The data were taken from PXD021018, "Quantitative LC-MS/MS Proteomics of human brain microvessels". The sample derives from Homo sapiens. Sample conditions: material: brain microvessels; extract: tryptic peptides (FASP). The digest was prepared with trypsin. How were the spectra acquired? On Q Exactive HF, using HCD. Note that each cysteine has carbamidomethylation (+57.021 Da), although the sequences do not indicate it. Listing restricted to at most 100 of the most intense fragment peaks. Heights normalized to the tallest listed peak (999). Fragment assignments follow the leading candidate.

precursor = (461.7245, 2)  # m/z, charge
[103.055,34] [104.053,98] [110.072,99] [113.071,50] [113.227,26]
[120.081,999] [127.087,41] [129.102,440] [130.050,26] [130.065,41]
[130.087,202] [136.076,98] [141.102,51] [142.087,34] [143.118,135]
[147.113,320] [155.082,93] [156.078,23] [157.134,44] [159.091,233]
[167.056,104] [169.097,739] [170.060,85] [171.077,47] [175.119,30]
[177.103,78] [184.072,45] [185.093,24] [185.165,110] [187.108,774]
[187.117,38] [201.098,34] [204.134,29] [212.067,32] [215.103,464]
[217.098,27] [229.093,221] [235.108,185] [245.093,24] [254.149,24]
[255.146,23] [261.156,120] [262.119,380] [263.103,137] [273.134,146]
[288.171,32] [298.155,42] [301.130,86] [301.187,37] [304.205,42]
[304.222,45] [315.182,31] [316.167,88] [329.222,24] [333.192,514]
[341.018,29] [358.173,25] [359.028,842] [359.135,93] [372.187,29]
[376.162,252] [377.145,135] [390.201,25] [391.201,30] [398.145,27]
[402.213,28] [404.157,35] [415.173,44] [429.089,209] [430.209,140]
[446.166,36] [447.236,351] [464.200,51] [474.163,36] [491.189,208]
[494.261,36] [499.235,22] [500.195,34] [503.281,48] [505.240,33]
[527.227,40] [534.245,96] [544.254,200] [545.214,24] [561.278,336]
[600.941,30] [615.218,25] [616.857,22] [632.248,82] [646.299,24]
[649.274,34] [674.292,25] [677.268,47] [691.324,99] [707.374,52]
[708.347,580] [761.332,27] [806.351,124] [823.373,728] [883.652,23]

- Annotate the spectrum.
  {"y1": 147.11, "y2": 333.19, "y3": 447.24, "y4": 561.28, "y5": 708.35, "y6": 823.37, "b2": 215.10, "y1-H2O": 129.10, "y1-NH3": 130.09, "y2-H2O": 315.18, "y2-NH3": 316.17, "y3-NH3": 430.21, "y4-NH3": 544.25, "y5-NH3": 691.32, "y6-NH3": 806.35, "a2": 187.11, "internal NN-CO": 201.10, "internal NN": 229.09, "internal DF-CO": 235.11, "internal FN": 262.12, "internal DF": 263.10, "internal NW-CO": 273.13, "internal NW": 301.13, "internal FNN": 376.16, "internal DFN": 377.15, "internal NNW": 415.17, "internal DFNN": 491.19, "imm. F": 120.08, "imm. W": 159.09}

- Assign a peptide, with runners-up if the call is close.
  VDFNNWK, probability 0.99

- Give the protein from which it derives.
  Prostaglandin E synthase 3 (PTGES3, Q15185), residues 101 to 107.

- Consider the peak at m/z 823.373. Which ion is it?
  The annotation at m/z 823.373 is y6, which stands for the last 6 residues (DFNNWK), charge 1+.

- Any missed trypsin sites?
  None present.